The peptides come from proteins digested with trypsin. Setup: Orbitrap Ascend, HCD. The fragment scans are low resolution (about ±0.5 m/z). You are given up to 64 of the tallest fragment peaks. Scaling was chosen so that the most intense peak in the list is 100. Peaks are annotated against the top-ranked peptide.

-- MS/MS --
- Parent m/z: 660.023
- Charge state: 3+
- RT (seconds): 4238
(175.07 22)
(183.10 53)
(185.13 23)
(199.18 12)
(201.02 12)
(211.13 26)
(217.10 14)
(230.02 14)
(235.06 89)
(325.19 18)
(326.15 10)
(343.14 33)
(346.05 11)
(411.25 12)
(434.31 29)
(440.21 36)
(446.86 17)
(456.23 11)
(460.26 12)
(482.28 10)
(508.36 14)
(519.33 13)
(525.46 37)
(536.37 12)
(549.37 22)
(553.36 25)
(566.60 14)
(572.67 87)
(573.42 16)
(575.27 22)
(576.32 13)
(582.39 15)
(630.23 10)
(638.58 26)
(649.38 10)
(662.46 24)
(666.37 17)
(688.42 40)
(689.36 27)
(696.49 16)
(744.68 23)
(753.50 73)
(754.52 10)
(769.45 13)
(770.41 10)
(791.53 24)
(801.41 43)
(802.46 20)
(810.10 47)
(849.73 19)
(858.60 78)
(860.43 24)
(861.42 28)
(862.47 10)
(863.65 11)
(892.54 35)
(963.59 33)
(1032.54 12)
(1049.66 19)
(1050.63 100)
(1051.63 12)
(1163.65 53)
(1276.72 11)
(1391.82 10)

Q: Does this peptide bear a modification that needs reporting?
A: Yes, a heavy SILAC label on K15 and a heavy SILAC label on R17.

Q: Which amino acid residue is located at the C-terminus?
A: Residue: arginine (R).

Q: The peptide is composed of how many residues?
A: 17 amino acid residues.

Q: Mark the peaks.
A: 185.13 is y1, 235.06 is a2, 434.31 is y3, 446.86 is y7(2+), 482.28 is y8(2+), 508.36 is b9(2+), 549.37 is y4, 572.67 is y15(3+), 582.39 is y10(2+), 662.46 is y5, 696.49 is y12(2+), 753.50 is y13(2+), 791.53 is y6, 810.10 is y14(2+), 858.60 is y15(2+), 892.54 is y7, 963.59 is y8, 1050.63 is y9, 1051.63 is y9 isotope, 1163.65 is y10, 1276.72 is y11, 1391.82 is y12

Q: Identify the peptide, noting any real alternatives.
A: {"DFPLNDLLSATELDK[Label:13C(6)15N(2)]IR[Label:13C(6)15N(4)]": 0.99}

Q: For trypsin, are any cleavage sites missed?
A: No site was missed.

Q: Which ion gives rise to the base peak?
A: The ion at m/z 1050.63 is y9, corresponding to the last 9 residues (SATELDKIR), charge 1+.

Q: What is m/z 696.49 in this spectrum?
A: The signal at m/z 696.49 corresponds to y12(2+), namely the last 12 residues (DLLSATELDKIR), charge 2+.